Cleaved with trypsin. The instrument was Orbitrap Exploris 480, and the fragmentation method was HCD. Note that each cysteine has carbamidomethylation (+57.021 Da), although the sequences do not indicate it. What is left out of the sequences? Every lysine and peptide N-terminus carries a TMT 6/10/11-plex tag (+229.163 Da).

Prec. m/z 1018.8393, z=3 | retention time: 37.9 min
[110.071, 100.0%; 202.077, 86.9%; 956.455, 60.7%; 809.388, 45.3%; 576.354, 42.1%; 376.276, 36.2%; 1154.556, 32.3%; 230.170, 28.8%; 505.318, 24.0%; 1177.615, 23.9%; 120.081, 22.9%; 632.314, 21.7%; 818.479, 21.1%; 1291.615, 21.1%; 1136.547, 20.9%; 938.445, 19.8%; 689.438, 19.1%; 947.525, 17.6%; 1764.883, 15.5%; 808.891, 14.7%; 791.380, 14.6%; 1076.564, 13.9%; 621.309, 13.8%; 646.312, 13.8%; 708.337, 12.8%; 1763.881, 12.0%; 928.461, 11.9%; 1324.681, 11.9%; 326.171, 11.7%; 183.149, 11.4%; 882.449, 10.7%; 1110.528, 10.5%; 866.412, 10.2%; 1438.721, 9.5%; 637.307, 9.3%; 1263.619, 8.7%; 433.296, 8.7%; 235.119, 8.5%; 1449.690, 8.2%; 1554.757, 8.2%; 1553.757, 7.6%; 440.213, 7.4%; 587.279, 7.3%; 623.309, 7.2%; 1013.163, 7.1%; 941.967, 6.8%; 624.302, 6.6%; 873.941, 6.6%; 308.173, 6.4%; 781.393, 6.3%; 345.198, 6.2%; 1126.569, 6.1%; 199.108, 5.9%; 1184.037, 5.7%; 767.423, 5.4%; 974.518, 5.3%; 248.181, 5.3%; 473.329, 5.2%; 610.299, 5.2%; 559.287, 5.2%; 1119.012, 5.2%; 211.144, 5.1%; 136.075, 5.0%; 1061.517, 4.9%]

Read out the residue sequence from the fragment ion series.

The precursor sits at m/z 1018.8393 with charge 3+, so the neutral mass is 3053.496 Da.

y-ion ladder, read starting at the C-terminus, from H2O plus a proton (19.018):
y1 376.276: +357.258 = K(+229.16)
y2 505.318: +129.042 = E
y3 576.354: +71.036 = A
y4 689.438: +113.084 = L/I
y5 818.479: +129.041 = E
y6 947.525: +129.046 = E
y7 1076.564: +129.039 = possibly E
y8 1177.615: +101.051 = T
y9 1324.681: +147.066 = F
y10 1438.721: +114.040 = N
y11 1553.757: +115.036 = D
y13 1763.881: +210.124 = a gap (could be L/I + P, in either order)
Step from the last y ion to MH+: 1290.62 = a gap, left open

Here is the b series, read from the N-terminus and starting from a proton (1.007):
b1 345.198: +344.191 = D with the terminal +229.16
b3 621.309: +276.111 = a gap (could be E + F, in either order)
b4 708.337: +87.028 = S
b5 809.388: +101.051 = T
b6 956.455: +147.067 = F
b8 1154.556: +198.101 = a gap (could be P + T, in either order)
b9 1291.615: +137.059 = H

Reading, N- to C-terminus: D<276.111>STF<198.101>H<210.124>DNFT<129.039>EELAEK (unresolved stretches are given as masses). Mass does not tell L from I, so L stands for either.

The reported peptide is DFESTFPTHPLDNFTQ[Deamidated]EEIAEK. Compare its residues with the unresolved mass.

- FE: calculated 276.111, observed 276.111
- PT: calculated 198.100, observed 198.101
- PL: calculated 210.137, observed 210.124
- Q[Deamidated]: calculated 129.043, observed 129.039
Total: 3053.491 Da calculated, 3053.496 Da from the precursor.

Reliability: 99%
Identified fragments: 110.071 imm(H), 120.081 imm(F), 183.149 int. PL-28, 199.108 int. PT, 211.144 int. PL, 230.170 tag ion, 235.119 int. HP, 326.171 int. PLD, 345.198 b1, 376.276 y1, 440.213 int. PLDN, 505.318 y2, 576.354 y3, 587.279 int. PLDNF, 621.309 b3, 637.307 b9-18(2+), 646.312 b9(2+), 689.438 y4, 708.337 b4, 781.393 a5, 791.380 b5-18, 808.891 b12(2+), 809.388 b5, 818.479 y5, 873.941 y13-17(2+), 882.449 y13(2+), 928.461 a6, 938.445 b6-18, 941.967 y14-18(2+), 947.525 y6, 956.455 b6, 1013.163 precursor-17(3+), 1076.564 y7, 1119.012 b17(2+), 1136.547 b8-18, 1154.556 b8, 1177.615 y8, 1263.619 a9, 1291.615 b9, 1324.681 y9, 1438.721 y10, 1553.757 y11, 1554.757 y11 iso1, 1763.881 y13, 1764.883 y13 iso1